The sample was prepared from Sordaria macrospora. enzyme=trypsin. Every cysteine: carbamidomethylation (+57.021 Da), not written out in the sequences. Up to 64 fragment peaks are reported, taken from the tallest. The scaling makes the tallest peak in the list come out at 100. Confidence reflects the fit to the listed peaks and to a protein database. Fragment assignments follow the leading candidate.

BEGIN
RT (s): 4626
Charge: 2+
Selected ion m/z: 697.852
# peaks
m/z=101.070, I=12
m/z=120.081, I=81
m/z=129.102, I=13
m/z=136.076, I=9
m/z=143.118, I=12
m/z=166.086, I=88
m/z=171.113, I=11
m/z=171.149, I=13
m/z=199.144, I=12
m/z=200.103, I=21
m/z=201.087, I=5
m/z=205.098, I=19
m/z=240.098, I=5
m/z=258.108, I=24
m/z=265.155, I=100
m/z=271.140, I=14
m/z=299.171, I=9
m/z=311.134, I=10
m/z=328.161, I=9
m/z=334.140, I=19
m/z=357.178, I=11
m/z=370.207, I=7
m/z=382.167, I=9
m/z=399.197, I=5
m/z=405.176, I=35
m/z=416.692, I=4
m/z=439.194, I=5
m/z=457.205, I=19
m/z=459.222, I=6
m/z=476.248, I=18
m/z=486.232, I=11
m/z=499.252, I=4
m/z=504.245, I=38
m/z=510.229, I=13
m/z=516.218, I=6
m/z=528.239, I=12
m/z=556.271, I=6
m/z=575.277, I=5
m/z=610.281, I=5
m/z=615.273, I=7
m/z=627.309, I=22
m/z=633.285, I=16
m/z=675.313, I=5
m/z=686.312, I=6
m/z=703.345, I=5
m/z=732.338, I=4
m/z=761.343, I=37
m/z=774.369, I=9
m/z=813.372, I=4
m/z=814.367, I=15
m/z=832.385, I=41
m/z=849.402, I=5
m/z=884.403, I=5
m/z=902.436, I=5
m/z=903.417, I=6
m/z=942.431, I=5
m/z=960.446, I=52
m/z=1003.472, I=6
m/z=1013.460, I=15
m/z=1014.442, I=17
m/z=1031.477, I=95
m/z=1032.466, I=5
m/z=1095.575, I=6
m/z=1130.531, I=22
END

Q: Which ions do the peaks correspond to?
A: 166.086 (y1); 265.155 (y2); 205.098 (b2); 334.140 (b3); 405.176 (b4); 504.245 (b5); 633.285 (b6); 761.343 (b7); 832.385 (b8); 960.446 (b9); 1031.477 (b10); 1130.531 (b11); 486.232 (b5-18); 615.273 (b6-18); 814.367 (b8-18); 942.431 (b9-18); 1013.460 (b10-18); 1014.442 (b10-17); 476.248 (a5); 143.118 (int. AV-28); 171.113 (int. AV); 171.149 (int. VV-28); 199.144 (int. VV); 200.103 (int. QA); 201.087 (int. EA); 240.098 (int. EQ-18); 258.108 (int. EQ); 271.140 (int. AQA); 299.171 (int. QAV); 328.161 (int. QAQ); 357.178 (int. VEQ); 370.207 (int. AQAV); 399.197 (int. QAQA); 457.205 (int. EQAQ); 101.070 (imm. Q); 120.081 (imm. F)

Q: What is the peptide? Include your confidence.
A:
#1 FGEAVEQAQAVVF 99%

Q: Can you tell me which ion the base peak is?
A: Peak at m/z 265.155, assigned y2: the last 2 residues (VF), charge 1+.

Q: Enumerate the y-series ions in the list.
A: y1 and y2.